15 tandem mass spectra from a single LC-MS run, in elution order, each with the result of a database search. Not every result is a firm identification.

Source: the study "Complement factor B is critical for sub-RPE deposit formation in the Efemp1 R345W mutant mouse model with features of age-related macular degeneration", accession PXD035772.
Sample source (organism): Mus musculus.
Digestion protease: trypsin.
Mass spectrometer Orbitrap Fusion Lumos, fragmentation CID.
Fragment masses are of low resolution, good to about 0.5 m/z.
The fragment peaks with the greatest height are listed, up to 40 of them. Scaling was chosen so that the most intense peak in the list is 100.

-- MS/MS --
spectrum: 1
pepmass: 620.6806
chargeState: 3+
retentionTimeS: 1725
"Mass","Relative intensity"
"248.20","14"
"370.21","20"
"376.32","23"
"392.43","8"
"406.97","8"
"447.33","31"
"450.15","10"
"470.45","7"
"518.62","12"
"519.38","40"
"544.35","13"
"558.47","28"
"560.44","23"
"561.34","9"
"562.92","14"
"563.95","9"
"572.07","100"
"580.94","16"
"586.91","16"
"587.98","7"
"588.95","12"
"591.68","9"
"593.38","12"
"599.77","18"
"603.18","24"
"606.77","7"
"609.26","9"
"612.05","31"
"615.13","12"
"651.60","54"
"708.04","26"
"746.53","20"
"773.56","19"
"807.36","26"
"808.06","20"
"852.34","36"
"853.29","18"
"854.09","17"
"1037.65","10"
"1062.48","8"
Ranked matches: unknown
Neutral mass: 1859.020 Da

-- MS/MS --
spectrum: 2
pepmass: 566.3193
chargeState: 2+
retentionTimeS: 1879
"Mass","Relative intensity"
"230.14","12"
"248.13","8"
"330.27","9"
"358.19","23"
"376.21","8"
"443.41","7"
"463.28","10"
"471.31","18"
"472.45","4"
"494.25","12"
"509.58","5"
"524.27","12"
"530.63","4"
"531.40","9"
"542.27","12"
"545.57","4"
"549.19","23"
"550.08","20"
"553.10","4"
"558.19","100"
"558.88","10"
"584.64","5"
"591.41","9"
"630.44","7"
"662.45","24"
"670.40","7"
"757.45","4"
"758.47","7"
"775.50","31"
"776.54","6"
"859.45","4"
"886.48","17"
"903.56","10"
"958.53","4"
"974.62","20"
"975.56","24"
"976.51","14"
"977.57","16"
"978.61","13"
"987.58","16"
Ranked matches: no reliable match
Neutral mass: 1130.624 Da

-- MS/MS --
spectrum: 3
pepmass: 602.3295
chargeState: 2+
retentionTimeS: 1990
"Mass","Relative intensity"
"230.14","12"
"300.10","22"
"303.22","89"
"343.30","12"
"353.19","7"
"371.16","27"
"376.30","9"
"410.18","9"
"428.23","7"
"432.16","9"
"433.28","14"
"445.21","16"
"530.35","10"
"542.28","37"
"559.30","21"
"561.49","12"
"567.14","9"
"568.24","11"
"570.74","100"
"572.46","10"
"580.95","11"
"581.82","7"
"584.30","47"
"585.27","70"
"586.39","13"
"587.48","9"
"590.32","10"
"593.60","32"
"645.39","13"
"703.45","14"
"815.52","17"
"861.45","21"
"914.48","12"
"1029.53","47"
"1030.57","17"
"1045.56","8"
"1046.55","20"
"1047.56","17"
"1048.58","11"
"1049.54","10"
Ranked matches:
1) (+229.16)-LSEQQVDR, 70%
Neutral mass: 1202.644 Da
Labelled peaks:
343.30 → b1
371.16 → y3-H2O
559.30 → b3
593.60 → precursor-H2O^2+
645.39 → y5
815.52 → b5
861.45 → y7
914.48 → b6
1029.53 → b7
1030.57 → b7 isotope

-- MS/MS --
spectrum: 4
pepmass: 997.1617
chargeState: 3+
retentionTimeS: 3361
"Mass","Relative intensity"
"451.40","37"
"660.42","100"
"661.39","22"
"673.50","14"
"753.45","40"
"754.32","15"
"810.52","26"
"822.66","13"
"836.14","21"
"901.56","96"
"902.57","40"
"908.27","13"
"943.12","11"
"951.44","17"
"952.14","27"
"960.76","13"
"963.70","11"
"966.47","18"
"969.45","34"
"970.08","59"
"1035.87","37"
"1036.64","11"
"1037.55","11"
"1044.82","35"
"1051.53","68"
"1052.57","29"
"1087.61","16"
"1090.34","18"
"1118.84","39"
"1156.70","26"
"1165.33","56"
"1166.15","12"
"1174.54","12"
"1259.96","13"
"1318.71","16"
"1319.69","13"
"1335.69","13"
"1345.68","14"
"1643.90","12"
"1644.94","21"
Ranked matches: unknown
Neutral mass: 2988.463 Da

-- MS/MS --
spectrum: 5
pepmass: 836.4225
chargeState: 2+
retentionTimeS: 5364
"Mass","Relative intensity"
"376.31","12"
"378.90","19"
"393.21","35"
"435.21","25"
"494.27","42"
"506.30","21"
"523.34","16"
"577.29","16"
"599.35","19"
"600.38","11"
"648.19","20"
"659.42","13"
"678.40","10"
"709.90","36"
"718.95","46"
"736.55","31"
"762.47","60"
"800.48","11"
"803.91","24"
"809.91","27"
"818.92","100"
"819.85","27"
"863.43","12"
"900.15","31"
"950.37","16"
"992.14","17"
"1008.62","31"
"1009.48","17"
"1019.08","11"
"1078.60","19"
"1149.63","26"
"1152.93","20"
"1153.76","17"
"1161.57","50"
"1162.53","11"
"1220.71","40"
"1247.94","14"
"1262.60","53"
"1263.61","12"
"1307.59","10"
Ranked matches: no peptide assigned
Neutral mass: 1670.830 Da

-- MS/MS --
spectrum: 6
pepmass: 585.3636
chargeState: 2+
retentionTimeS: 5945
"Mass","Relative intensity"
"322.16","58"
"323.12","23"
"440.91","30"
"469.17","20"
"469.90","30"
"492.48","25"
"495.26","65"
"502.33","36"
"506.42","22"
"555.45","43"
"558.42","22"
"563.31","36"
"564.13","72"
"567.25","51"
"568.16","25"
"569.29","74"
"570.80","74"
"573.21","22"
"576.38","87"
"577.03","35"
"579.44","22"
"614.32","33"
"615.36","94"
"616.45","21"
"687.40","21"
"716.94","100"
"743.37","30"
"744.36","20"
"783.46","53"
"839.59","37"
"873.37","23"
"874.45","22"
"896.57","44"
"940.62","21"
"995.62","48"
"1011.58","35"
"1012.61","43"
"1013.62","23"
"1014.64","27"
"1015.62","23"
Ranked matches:
1) (+229.16)-TGNIPALVR, 90%
Theoretical neutral mass: 1168.7131 Da
From protein: Exportin-2 (Cse1l, Q9ERK4)
Neutral mass: 1168.713 Da
Order not fixed by the main ion series: G2-N3, P5-A6
Labelled peaks:
502.33 → b3
555.45 → y5
576.38 → precursor-H2O^2+
615.36 → b4
616.45 → b4 isotope
783.46 → b6
839.59 → y8
896.57 → b7
995.62 → b8

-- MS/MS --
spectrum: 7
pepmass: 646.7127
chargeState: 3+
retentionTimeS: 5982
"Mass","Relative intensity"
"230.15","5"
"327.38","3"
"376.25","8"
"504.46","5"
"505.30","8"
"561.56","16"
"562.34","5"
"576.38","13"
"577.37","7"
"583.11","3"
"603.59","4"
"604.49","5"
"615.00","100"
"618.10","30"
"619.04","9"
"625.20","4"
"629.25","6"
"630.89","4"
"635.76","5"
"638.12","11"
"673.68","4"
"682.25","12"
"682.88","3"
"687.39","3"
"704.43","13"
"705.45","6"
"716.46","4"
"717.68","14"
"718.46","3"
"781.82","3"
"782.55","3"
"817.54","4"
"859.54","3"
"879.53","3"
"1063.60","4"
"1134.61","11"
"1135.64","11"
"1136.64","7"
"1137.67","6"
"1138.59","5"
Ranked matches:
1) (+229.16)-SHAQLLQNIQAEK(+229.16), 90%
Theoretical neutral mass: 1937.1100 Da
From protein: Isoform 5 of Dystonin (Dst, Q91ZU6-5)
Neutral mass: 1937.116 Da
Order not fixed by the main ion series: S1-Q4
Labelled peaks:
327.38 → b4^2+
376.25 → y1
504.46 → b7^2+
505.30 → y2
561.56 → b8^2+
576.38 → y3
577.37 → y3 isotope
618.10 → b9^2+
682.25 → b10^2+
687.39 → y4-NH3
704.43 → y4
705.45 → y4 isotope
717.68 → b11^2+
817.54 → y5
879.53 → b6

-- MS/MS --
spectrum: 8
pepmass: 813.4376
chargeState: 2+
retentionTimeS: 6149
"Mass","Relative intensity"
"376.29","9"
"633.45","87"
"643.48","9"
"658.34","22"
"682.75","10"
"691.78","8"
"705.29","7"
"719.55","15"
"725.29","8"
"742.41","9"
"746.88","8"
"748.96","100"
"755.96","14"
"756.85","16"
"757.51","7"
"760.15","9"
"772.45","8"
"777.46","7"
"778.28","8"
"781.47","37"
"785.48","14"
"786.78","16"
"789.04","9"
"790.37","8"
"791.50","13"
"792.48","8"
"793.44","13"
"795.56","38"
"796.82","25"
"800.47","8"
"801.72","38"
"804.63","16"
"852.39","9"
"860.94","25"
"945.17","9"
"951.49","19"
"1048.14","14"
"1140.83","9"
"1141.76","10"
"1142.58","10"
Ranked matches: not identified
Neutral mass: 1624.861 Da

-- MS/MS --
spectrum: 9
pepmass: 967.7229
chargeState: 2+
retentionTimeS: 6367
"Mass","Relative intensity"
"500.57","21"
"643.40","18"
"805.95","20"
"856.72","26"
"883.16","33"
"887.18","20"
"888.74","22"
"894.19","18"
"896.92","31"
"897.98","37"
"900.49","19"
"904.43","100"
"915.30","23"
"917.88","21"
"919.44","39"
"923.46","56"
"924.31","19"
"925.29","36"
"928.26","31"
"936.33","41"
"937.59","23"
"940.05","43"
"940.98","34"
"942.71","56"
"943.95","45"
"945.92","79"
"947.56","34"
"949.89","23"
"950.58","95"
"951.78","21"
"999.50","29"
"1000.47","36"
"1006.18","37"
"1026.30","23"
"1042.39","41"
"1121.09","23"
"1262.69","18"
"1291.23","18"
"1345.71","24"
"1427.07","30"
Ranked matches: unassigned
Neutral mass: 1933.431 Da

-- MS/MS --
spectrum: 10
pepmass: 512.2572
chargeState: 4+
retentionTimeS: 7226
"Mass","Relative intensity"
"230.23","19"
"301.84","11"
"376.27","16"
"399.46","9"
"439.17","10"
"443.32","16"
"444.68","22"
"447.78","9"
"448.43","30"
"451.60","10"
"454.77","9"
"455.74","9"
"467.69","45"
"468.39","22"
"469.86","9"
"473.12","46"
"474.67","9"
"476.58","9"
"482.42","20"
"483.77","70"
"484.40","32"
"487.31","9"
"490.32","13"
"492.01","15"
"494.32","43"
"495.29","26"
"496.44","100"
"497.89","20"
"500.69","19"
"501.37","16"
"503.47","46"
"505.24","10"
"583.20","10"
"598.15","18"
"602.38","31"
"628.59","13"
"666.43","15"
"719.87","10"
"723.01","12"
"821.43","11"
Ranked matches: unassigned
Neutral mass: 2045.000 Da

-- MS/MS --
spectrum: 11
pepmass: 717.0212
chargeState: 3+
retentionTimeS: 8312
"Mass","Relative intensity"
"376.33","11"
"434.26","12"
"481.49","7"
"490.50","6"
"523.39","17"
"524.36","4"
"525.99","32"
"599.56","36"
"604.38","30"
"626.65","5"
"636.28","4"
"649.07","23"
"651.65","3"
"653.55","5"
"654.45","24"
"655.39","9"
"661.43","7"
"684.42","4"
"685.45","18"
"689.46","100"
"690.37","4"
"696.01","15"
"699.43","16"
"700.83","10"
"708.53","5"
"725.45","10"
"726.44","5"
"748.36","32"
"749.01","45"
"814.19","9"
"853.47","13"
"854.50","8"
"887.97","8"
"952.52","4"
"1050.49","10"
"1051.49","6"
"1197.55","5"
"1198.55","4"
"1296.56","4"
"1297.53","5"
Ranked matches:
1) (+229.16)-SC(+57.02)TNESAAFVQAMM(+15.99)K(+229.16), 90%
Theoretical neutral mass: 2148.0419 Da
From protein: Carnitine O-palmitoyltransferase 1, muscle isoform (Cpt1b, Q924X2)
Neutral mass: 2148.042 Da
Order not fixed by the main ion series: S1-A7
Labelled peaks:
376.33 → y1
481.49 → b7-H2O^2+
490.50 → b7^2+
523.39 → y2
524.36 → y2 isotope
525.99 → b8^2+
599.56 → b9^2+
649.07 → b10^2+
654.45 → y3
655.39 → y3 isotope
725.45 → y4
726.44 → y4 isotope
748.36 → b12^2+
814.19 → b13^2+
853.47 → y5
854.50 → y5 isotope
952.52 → y6
1050.49 → b8
1051.49 → b8 isotope
1197.55 → b9
1198.55 → b9 isotope
1296.56 → b10

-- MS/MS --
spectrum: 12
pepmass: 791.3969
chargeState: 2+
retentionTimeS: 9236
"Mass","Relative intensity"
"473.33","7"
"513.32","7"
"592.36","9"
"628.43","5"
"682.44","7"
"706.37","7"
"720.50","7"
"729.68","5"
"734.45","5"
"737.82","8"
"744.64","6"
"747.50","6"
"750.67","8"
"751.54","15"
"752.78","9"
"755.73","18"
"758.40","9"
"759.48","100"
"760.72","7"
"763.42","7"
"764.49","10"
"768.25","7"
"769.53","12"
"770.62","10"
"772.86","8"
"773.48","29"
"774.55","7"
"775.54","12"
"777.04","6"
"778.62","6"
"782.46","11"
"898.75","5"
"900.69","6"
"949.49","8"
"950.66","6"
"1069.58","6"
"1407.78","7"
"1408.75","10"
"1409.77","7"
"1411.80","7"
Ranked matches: unknown
Neutral mass: 1580.779 Da

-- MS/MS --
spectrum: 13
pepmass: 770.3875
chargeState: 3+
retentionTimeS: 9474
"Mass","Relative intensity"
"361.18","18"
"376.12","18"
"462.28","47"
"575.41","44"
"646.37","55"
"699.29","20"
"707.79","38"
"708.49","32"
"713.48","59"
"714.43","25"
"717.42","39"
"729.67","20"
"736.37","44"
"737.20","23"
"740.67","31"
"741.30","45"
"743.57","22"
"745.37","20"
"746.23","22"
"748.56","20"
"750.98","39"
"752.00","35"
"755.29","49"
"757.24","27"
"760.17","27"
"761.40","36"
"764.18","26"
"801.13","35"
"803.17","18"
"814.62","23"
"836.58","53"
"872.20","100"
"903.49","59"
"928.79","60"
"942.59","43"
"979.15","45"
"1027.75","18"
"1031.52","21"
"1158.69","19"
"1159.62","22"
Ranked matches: no confident match
Neutral mass: 2308.141 Da

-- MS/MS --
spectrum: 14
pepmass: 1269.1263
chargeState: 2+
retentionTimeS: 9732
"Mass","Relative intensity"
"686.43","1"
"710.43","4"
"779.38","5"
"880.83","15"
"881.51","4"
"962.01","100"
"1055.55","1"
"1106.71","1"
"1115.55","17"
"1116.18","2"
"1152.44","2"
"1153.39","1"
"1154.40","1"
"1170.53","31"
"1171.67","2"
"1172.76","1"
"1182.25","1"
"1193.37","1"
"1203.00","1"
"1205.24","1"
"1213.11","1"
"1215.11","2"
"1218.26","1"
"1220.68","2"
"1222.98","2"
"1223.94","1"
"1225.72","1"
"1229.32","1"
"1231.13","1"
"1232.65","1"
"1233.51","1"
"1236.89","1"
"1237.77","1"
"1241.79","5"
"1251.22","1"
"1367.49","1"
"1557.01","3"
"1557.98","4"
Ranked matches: unknown
Neutral mass: 2536.238 Da

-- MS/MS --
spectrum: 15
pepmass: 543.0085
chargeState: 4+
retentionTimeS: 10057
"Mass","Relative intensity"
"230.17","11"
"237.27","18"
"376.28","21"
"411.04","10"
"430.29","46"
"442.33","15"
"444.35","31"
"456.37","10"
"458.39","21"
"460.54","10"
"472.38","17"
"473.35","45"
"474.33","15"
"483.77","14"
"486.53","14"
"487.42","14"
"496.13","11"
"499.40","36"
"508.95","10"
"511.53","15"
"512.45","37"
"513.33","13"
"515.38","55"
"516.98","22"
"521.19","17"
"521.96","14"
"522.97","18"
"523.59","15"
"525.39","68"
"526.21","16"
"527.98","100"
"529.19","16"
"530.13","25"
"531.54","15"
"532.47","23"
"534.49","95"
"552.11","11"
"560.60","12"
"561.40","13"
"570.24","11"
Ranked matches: no peptide assigned
Neutral mass: 2168.005 Da